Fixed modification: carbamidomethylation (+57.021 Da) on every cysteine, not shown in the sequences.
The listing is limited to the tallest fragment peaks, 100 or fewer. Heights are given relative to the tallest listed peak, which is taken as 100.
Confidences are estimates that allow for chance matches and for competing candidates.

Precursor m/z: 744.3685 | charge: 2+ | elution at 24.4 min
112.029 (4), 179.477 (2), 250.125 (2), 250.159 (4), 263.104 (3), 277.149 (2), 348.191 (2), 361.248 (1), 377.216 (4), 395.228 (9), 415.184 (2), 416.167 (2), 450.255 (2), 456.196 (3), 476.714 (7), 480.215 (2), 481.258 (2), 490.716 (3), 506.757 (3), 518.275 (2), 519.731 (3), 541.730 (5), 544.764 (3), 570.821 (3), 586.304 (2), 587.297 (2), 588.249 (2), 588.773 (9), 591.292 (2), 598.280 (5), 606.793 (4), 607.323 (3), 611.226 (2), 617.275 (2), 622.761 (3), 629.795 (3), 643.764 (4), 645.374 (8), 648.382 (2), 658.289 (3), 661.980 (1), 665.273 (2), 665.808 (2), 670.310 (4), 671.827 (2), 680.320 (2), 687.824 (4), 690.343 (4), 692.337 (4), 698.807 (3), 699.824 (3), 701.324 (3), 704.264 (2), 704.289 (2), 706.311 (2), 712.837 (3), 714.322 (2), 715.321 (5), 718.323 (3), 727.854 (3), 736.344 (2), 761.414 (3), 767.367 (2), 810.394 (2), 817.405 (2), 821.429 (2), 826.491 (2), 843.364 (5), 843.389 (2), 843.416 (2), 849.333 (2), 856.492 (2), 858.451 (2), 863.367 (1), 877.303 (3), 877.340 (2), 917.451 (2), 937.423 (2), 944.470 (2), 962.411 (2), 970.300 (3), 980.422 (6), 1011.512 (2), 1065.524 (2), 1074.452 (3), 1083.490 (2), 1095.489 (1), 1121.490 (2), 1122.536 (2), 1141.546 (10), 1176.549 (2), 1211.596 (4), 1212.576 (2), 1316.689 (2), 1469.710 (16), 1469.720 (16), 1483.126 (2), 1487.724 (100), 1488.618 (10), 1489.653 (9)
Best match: LYAEHNDHITFK
Posterior probability: 0.90
Mods: none; Molecular formula: C68H98N18O20; Intensity explained: 38%; Bond coverage: 7 of 11; Residues the ladder does not order: H5-D7, T10-K12
Fragment ions:
277.149: b2
348.191: b3
377.216: y3-H2O
395.228: y3
490.716: b8(2+)
588.773: b10-H2O(2+)
645.374: y5
687.824: y11(2+)
843.364: b7
962.411: b8-H2O
980.422: b8
1011.512: y8
1122.536: y9-H2O
1176.549: b10-H2O
1211.596: y10
1487.724: parent

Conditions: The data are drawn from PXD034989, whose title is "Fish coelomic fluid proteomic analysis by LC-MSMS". Proteins were cut into peptides with trypsin. Acquired on timsTOF Pro.